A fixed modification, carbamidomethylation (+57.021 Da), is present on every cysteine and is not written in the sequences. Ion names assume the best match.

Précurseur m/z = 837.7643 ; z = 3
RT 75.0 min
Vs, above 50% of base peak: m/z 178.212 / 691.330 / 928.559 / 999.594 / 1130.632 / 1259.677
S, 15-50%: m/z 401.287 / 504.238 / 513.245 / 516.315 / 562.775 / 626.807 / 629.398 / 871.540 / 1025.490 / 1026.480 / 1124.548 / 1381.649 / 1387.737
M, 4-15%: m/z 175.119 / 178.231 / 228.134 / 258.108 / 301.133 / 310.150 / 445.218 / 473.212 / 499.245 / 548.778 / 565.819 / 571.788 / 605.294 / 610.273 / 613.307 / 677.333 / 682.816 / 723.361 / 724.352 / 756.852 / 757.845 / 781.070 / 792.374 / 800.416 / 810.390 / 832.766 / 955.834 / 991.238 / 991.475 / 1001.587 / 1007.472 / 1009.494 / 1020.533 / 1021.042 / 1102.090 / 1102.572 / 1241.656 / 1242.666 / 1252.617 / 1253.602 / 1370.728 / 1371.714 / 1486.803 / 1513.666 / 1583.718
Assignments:
m/z 175.12: y1+ +R
m/z 401.29: y3+ +LL
m/z 516.32: y4+ +D
m/z 629.40: y5+ +I
m/z 871.54: y6+ +K(+114.04)
m/z 928.56: y7+ +G
m/z 999.59: y8+ +A
m/z 1130.63: y9+ +M
m/z 565.82: y9++
m/z 1259.68: y10+ +E
m/z 1387.74: y11+ +Q
m/z 1486.80: y12+ +V
m/z 310.15: b3+ +ATH
m/z 473.21: b4+ +Y
m/z 610.27: b5+ +H
m/z 723.36: b6+ +L
m/z 810.39: b7+ +S
m/z 1025.49: b9+ +SQ
m/z 513.25: b9++
m/z 1124.55: b10+ +V
m/z 562.78: b10++
m/z 1252.62: b11+ +Q
m/z 626.81: b11++
m/z 1381.65: b12+ +E
m/z 691.33: b12++
m/z 756.85: b13++ +M
m/z 1583.72: b14+ +A
m/z 792.37: b14++
m/z 1241.66: y10-H2O+
m/z 1007.47: b9-H2O+
m/z 504.24: b9-H2O++
m/z 682.82: b12-NH3++
m/z 445.22: a4+
m/z 228.13: QV internal
m/z 258.11: QE internal
m/z 1242.67: y10-H2O+ isotope
Sequences that fit:
- ATHYHLSSQVQEMAGK(+114.04)IDLLR [firm]
Chemical formula: C108H175N33O34S
Precursor neutral mass: 2510.271 Da
Stretches of unproven order: A1-H3, S8-Q9

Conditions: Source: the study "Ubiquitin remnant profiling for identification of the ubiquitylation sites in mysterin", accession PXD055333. The sample was taken from Homo sapiens. The sample: strain: HEK293T; material: cells; genotype: mysterin wild type overexpression; extract: K-ε-GG ubiquitin remnant peptide enrichment. Protease used: trypsin. Acquisition: HCD on Orbitrap Fusion Lumos.